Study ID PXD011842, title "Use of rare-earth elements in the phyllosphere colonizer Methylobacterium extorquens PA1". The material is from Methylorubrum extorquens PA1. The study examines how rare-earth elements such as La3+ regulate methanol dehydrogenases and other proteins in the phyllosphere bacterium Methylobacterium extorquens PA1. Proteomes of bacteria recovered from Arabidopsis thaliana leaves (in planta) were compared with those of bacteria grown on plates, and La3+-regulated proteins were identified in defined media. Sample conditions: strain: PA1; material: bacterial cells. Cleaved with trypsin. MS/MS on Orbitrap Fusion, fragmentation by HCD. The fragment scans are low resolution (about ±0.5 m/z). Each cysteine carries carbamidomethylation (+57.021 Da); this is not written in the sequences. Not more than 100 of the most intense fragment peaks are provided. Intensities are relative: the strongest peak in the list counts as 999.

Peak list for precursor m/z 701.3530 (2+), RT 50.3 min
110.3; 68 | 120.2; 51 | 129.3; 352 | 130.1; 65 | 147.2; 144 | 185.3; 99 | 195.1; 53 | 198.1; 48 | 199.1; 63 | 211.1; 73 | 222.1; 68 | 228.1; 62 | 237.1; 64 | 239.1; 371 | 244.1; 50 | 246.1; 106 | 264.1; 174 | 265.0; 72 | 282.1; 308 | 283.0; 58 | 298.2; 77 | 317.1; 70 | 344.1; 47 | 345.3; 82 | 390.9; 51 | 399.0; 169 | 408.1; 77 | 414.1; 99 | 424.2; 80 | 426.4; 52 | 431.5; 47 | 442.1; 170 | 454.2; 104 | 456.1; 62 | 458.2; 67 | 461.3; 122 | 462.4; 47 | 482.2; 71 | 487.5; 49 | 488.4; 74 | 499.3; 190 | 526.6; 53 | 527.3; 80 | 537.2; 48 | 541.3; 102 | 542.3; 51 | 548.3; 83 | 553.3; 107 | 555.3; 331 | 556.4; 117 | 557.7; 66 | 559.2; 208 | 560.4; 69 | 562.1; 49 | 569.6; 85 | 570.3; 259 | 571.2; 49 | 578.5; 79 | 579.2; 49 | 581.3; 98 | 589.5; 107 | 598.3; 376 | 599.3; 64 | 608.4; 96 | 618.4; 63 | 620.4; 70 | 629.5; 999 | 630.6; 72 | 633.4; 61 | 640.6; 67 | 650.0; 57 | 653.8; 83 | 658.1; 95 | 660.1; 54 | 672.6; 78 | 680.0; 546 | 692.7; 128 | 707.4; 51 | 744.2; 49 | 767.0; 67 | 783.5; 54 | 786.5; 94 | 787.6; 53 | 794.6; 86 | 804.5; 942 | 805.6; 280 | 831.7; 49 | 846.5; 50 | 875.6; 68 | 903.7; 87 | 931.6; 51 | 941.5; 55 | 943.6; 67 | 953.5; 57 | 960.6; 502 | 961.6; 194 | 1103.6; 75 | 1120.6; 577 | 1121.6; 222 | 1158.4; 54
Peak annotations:
147.2: y1+ +K
246.1: y2+ +V
461.3: y4+ +NT
608.4: y5+ +F
707.4: y6+ +V
804.5: y7+ +P
903.7: y8+ +V
960.6: y9+ +G
1120.6: y10+ +C
629.5: y11++ +H
282.1: b2+ +(+43.01)-TH
442.1: b3+ +C
499.3: b4+ +G
598.3: b5+ +V
941.5: b8+ +PVF
129.3: y1-H2O+
228.1: y2-H2O+
345.3: y6-H2O++
786.5: y7-H2O+
943.6: y9-NH3+
1103.6: y10-NH3+
264.1: b2-H2O+
424.2: b3-H2O+
414.1: a3+
692.7: parent-H2O++
120.2: immonium F
462.4: y4+ M+1
599.3: b5+ M+1
787.6: y7-H2O+ M+1
805.6: y7+ M+1
961.6: y9+ M+1
1121.6: y10+ M+1
Peptide matches: {"(+43.01)-THCGVPVFNTVK": 0.90}
Modified residues: carbamylation on the N-terminus
Chemical formula: C61H96N18O18S
Theoretical neutral mass: 1400.6871 Da
Precursor mass error: +3.1 ppm
Cleavages seen: 10 of 11
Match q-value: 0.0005
Protein match: Succinate--CoA ligase [ADP-forming] subunit alpha (mtkB, A0A1S1P988)